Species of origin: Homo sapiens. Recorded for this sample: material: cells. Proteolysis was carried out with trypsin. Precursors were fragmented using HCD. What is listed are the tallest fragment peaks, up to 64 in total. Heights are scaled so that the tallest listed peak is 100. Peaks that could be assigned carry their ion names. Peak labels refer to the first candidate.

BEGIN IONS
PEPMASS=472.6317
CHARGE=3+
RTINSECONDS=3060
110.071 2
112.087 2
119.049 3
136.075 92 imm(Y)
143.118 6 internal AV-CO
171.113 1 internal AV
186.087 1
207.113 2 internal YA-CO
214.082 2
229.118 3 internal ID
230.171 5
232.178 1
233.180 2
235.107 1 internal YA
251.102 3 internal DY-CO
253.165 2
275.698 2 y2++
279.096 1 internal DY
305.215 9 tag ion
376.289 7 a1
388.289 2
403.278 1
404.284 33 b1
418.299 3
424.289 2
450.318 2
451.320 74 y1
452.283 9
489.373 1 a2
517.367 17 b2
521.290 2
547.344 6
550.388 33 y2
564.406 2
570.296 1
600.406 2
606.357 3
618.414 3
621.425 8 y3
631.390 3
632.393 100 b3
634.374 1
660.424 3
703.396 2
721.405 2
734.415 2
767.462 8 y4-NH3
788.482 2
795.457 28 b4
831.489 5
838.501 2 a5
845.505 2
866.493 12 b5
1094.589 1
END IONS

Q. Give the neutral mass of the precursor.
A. Mass (neutral) 1414.873 Da, computed as (m/z − 1.00728) × 3.

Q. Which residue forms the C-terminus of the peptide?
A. Lysine, K.

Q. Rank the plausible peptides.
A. {"[+304.2071]-VIDYAVK[+304.2071]": "confident, 98%"}

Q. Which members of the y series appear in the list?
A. y1, y2 and y3.

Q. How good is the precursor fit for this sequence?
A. Theory gives m/z 472.6300; the error is then +3.6 ppm.